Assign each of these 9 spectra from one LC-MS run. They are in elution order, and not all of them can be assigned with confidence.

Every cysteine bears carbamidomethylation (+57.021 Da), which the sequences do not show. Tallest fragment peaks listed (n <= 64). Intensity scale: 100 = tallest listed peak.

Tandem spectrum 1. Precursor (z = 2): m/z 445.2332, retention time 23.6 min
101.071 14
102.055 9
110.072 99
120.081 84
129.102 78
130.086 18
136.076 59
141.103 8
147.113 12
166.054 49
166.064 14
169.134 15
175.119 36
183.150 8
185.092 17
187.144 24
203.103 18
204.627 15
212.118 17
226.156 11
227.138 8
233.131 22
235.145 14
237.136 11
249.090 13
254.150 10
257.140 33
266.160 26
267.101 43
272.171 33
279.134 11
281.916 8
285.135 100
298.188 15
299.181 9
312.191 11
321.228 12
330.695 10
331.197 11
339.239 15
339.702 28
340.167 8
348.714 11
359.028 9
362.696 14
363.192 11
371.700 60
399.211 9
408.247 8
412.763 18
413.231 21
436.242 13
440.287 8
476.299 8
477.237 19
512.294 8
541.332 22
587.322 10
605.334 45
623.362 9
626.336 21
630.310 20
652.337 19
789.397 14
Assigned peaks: 166.054 (y1 +M[Oxidation]), 267.101 (y2 +T), 477.237 (y4 +PI), 605.334 (y5 +K), 371.700 (y6^2 +H), 285.135 (b2 +FH), 413.231 (b3 +K), 623.362 (b5 +PI), 102.055 (y1-CH4SO), 203.103 (y2-CH4SO), 249.090 (y2-H2O), 541.332 (y5-CH4SO), 587.322 (y5-H2O), 339.702 (y6-CH4SO^2), 362.696 (y6-H2O^2), 257.140 (a2), 226.156 (int. KP), 266.160 (int. HK), 312.191 (int. PIT), 339.239 (int. KPI), 440.287 (int. KPIT), 476.299 (int. HKPI), 110.072 (imm H), 120.081 (imm F)
Matches: {"FHKPITM[Oxidation]": 0.98}
Elemental formula: C41H64N10O10S
Precursor error: -1.0 ppm
Observed mass: 888.452 Da

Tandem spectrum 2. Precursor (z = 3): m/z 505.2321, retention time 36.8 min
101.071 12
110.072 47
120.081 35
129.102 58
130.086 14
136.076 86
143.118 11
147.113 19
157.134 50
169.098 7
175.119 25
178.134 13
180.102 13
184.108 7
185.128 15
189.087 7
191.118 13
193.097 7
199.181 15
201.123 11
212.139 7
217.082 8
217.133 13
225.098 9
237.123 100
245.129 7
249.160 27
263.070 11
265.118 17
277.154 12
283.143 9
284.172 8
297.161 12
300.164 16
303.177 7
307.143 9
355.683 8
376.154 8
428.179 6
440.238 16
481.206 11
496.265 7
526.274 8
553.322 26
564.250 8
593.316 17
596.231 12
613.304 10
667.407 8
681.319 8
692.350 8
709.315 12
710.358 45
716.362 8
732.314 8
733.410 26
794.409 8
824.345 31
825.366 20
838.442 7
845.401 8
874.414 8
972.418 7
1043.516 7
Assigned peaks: 147.113 (y1 +K), 284.172 (y2 +H), 526.274 (y5 +GNA), 613.304 (y6 +S), 710.358 (y7 +P), 355.683 (y7^2), 972.418 (y9 +M[Oxidation]D), 265.118 (b2 +TY), 428.179 (b3 +Y), 129.102 (y1-H2O), 130.086 (y1-NH3), 692.350 (y7-H2O), 237.123 (a2), 376.154 (int. LM[Oxidation]D), 564.250 (int. PSGNAH), 110.072 (imm H), 136.076 (imm Y)
Matches: {"TYYLM[Oxidation]DPSGNAHK with an M+1 precursor": 0.99}
Elemental formula: C66H97N17O22S
Source protein: 3-phosphoinositide-dependent protein kinase 1 (PDPK1, O15530)
Residues: 522-534
Observed mass: 1512.674 Da (M+1 peak)

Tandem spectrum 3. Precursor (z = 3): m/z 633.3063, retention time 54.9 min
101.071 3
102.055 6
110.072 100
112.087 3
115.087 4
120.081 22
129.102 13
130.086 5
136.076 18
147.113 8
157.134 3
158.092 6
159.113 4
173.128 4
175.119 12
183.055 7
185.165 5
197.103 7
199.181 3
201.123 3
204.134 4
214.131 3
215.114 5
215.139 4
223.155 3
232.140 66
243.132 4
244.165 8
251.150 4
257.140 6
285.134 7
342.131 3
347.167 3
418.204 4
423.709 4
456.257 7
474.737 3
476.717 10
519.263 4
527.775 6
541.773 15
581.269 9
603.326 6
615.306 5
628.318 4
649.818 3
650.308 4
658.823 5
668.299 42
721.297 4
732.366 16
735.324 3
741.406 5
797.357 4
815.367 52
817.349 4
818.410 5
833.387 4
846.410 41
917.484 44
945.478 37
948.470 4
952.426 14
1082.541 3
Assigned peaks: 175.119 (y1 +R), 232.140 (y2 +G), 347.167 (y3 +D), 418.204 (y4 +A), 581.269 (y5 +Y), 668.299 (y6 +S), 815.367 (y7 +F), 952.426 (y8 +H), 476.717 (y8^2), 214.131 (b2 +GR), 456.257 (b4 +IE), 603.326 (b5 +F), 732.366 (b6 +E), 846.410 (b7 +N), 423.709 (b7^2), 945.478 (b8 +V), 1082.541 (b9 +H), 541.773 (b9^2), 615.306 (b10^2 +F), 658.823 (b11^2 +S), 833.387 (b14^2 +YAD), 158.092 (y1-NH3), 215.114 (y2-NH3), 797.357 (y7-H2O), 197.103 (b2-NH3), 649.818 (b11-H2O^2), 650.308 (b11-NH3^2), 818.410 (a7), 917.484 (a8), 215.139 (int. IE-CO), 243.132 (int. IE), 257.140 (int. HF-CO), 285.134 (int. HF), 102.055 (imm E), 110.072 (imm H), 112.087 (imm R-NH3), 120.081 (imm F), 136.076 (imm Y)
Matches: {"GRIEFENVHFSYADGR with an M+1 precursor": 0.99}
Elemental formula: C84H121N25O26
Source protein: ATP-binding cassette sub-family B member 6 (ABCB6, Q9NP58)
Residues: 588-603
Observed mass: 1896.897 Da (M+1 peak)

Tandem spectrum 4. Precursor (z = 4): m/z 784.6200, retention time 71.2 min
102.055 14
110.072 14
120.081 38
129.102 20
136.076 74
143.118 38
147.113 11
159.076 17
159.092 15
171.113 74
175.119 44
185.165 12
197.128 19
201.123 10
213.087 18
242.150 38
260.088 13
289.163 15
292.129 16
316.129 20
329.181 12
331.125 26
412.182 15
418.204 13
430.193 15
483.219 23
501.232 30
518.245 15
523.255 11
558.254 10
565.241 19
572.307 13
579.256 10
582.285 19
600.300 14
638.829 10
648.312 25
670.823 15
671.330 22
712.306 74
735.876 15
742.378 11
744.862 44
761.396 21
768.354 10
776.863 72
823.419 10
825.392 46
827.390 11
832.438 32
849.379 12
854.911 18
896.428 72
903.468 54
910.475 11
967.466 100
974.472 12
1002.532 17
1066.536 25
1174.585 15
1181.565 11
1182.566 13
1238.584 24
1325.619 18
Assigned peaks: 175.119 (y1 +R), 974.472 (y8), 1182.566 (y10 +AH), 670.823 (y12^2 +AS), 776.863 (y14^2 +PD), 518.245 (y14^3), 854.911 (y16^2 +GV), 648.312 (y18^3 +AY), 316.129 (b2 +WE), 558.254 (b4 +LE), 849.379 (b6 +YQ), 910.475 (y8-CH4SO), 744.862 (y14-CH4SO^2), 768.354 (y14-NH3^2), 292.129 (int. AYG), 579.256 (int. PDASAH), 102.055 (imm E), 110.072 (imm H), 136.076 (imm Y), 159.092 (imm W), 671.330 (y12^2 iso1)
Matches: {"WELEYQLTEAYGVPDASAHSM[Oxidation]HTVLDR with an M+1 precursor": 0.90}
Elemental formula: C138H204N36O46S
Source protein: Acid sphingomyelinase-like phosphodiesterase 3b (SMPDL3B, Q92485)
Residues: 355-381
Observed mass: 3134.451 Da (M+1 peak)

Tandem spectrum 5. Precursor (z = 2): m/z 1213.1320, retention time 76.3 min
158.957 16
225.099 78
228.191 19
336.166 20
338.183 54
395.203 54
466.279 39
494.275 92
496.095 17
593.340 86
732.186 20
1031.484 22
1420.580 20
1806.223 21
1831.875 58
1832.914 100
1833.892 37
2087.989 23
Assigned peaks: 225.099 (b2 +SH), 338.183 (b3 +I), 395.203 (b4 +G), 494.275 (b5 +V), 593.340 (b6 +V), 466.279 (a5)
Matches: {"SHIGVVPQDTVLFNDTIADNIR with an M+1 precursor": 0.40, "SHIGVVPQDTVLFN[Deamidated]DTIADNIR": 0.10, "SHIGVVPQ[Deamidated]DTVLFNDTIADNIR": 0.05}
Observed mass: 2424.249 Da (M+1 peak)

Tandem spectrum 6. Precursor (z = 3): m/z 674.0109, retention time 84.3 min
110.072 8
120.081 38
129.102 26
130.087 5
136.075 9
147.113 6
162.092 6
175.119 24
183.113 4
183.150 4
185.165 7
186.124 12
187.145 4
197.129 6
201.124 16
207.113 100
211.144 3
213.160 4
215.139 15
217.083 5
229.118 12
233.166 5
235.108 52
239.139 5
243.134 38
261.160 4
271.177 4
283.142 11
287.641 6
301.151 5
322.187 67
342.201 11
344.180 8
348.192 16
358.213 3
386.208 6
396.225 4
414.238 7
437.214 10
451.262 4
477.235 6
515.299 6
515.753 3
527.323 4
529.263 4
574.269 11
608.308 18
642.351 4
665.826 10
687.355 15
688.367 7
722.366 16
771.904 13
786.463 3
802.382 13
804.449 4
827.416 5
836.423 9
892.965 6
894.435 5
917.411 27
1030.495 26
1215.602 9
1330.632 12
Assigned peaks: 175.119 (y1 +R), 322.187 (y2 +F), 437.214 (y3 +D), 574.269 (y4 +H), 287.641 (y4^2), 687.355 (y5 +L), 344.180 (y5^2), 802.382 (y6 +D), 917.411 (y7 +D), 1030.495 (y8 +I), 515.753 (y8^2), 1215.602 (y10 +GK), 608.308 (y10^2), 1330.632 (y11 +D), 665.826 (y11^2), 722.366 (y12^2 +L), 771.904 (y13^2 +V), 836.423 (y14^2 +E), 892.965 (y15^2 +L), 235.108 (b2 +SF), 348.192 (b3 +L), 477.235 (b4 +E), 827.416 (y14-H2O^2), 207.113 (a2), 185.165 (int. VL-CO), 186.124 (int. GK), 201.124 (int. EV-CO), 213.160 (int. VL), 215.139 (int. LE-CO), 229.118 (int. EV), 233.166 (int. FL-CO), 243.134 (int. LE), 261.160 (int. FL), 301.151 (int. DGK), 342.201 (int. LEV), 414.238 (int. LDGK), 110.072 (imm H), 120.081 (imm F)
Matches: {"SFLEVLDGKIDDLHDFR with an M+1 precursor": 0.99}
Elemental formula: C91H139N23O29
Source protein: Homer protein homolog 2 (HOMER2, Q9NSB8)
Residues: 328-344
Observed mass: 2019.011 Da (M+1 peak)

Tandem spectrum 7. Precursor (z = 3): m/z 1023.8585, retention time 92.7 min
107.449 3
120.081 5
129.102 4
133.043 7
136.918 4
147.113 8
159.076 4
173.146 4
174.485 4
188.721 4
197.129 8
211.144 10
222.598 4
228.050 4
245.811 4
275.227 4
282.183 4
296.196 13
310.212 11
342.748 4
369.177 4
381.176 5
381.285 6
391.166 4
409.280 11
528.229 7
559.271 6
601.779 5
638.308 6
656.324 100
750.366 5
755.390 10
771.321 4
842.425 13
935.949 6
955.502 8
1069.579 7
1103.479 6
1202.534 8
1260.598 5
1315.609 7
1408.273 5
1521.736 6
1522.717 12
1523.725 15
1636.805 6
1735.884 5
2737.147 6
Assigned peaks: 147.113 (y1 +K), 559.271 (y5), 656.324 (y6 +P), 755.390 (y7 +V), 842.425 (y8 +S), 955.502 (y9 +L), 1103.479 (b10), 1202.534 (b11 +V), 601.779 (b11^2), 1315.609 (b12 +I), 129.102 (y1-H2O), 638.308 (y6-H2O), 1735.884 (y17-H2O), 197.129 (int. VP), 381.176 (int. PPGE)
Matches: {"SLNQHSGSYEVIVAEGESLLLSVPPGEEK with an M+1 precursor": 0.90}
Elemental formula: C134H214N34O48
Source protein: Microtubule-actin cross-linking factor 1, isoforms 1/2/3/4/5 (MACF1, Q9UPN3)
Residues: 4847-4875
Observed mass: 3068.554 Da (M+1 peak)

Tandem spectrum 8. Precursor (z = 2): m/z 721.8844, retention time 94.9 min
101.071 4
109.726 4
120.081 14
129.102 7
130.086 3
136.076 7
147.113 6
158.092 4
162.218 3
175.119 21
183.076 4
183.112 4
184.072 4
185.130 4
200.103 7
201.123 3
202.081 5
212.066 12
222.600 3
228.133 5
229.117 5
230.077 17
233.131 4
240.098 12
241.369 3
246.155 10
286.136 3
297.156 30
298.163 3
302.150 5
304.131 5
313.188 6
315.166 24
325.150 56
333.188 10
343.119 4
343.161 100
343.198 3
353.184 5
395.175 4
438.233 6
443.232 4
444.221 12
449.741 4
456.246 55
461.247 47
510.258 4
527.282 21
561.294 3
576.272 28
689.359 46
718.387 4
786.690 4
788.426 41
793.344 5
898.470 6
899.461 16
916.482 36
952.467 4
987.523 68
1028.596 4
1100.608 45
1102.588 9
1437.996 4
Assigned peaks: 175.119 (y1 +R), 246.155 (y2 +A), 333.188 (y3 +S), 461.247 (y4 +Q), 576.272 (y5 +D), 689.359 (y6 +L), 788.426 (y7 +V), 916.482 (y8 +Q), 987.523 (y9 +A), 1100.608 (y10 +L), 230.077 (b2 +[Formyl]-NS), 343.161 (b3 +I), 456.246 (b4 +L), 527.282 (b5 +A), 158.092 (y1-NH3), 443.232 (y4-H2O), 444.221 (y4-NH3), 898.470 (y8-H2O), 899.461 (y8-NH3), 449.741 (y8-H2O^2), 212.066 (b2-H2O), 325.150 (b3-H2O), 438.233 (b4-H2O), 510.258 (b5-NH3), 202.081 (a2), 315.166 (a3), 183.112 (int. SI-H2O), 185.130 (int. LA), 200.103 (int. AQ), 201.123 (int. SI), 228.133 (int. QV), 229.117 (int. LD), 313.188 (int. LAQ), 101.071 (imm Q)
Matches: {"[Formyl]-NSILAQVLDQSAR": 0.80, "NS[Formyl]ILAQVLDQSAR": 0.10}
Source protein: Programmed cell death protein 5 (PDCD5, O14737)
Residues: 41-53
Observed mass: 1441.754 Da

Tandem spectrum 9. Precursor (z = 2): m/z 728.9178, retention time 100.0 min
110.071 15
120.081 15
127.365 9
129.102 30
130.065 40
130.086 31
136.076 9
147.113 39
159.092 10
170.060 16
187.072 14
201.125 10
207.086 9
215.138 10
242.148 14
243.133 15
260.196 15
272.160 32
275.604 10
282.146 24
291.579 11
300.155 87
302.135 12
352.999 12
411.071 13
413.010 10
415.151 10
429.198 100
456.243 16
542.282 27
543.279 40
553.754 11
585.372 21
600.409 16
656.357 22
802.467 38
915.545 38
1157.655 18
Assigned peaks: 147.113 (y1 +K), 260.196 (y2 +I), 600.409 (y5 +VQL), 802.467 (y7 +SD), 915.545 (y8 +L), 187.072 (b2 +[Formyl]-GT), 300.155 (b3 +I), 429.198 (b4 +E), 542.282 (b5 +I), 129.102 (y1-H2O), 130.086 (y1-NH3), 282.146 (b3-H2O), 272.160 (a3), 201.125 (int. LS), 215.138 (int. TI), 242.148 (int. QL), 243.133 (int. IE), 302.135 (int. SDV), 456.243 (int. DVQL)
Matches: {"[Formyl]-GTIEILSDVQLIK": 0.85}
Elemental formula: C65H113N15O22
Precursor error: +1.8 ppm
Observed mass: 1455.821 Da

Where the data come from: The analysed material came from Homo sapiens. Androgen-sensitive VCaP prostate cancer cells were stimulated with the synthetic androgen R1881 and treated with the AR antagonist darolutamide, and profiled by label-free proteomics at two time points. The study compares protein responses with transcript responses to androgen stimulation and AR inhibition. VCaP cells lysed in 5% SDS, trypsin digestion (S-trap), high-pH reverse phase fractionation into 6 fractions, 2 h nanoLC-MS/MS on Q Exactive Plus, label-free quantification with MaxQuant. Recorded for this sample: strain: VCaP; material: prostate cancer cell line. Proteolysis was carried out with trypsin. These are HCD spectra acquired on Q Exactive Plus.